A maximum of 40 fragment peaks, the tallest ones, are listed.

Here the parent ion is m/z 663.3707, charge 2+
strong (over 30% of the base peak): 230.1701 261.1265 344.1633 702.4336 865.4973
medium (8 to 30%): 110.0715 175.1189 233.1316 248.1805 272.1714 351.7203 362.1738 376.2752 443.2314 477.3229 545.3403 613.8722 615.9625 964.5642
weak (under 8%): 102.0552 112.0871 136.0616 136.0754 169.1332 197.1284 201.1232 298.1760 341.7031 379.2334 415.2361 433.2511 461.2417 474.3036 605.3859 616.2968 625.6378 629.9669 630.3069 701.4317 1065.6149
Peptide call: M(ox)LTVYPQTK(tmt) (prob. 99%)
Modifications: oxidation on M1 and a TMT 6/10/11-plex tag on K9; Theoretical neutral mass: 1324.7264 Da; Error: +0.4 ppm; Share of listed intensity explained: 70%
Annotation: 702.4336: y4, 261.1265: b2, 865.4973: y5, 344.1633: b3-18, 230.1701: whole tag, 233.1316: a2, 477.3229: y2, 376.2752: y1, 362.1738: b3, 443.2314: b4-18, 964.5642: y6, 351.7203: y4^2+, 197.1284: b2-64, 1065.6149: y7, 433.2511: y5^2+, 136.0754: Imm-Y, 201.1232: int. TV, 605.3859: y3, 298.1760: b3-64, 461.2417: b4

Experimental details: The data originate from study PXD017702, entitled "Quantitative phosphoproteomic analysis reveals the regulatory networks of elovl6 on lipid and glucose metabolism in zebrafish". Sample organism: Danio rerio. Experimental condition: material: liver; extract: IMAC phosphopeptide enrichment; tmt mix: wild type and elovl6 knockout livers. For digestion, trypsin was used. The instrument in this experiment was Q Exactive Plus; ions were fragmented by HCD.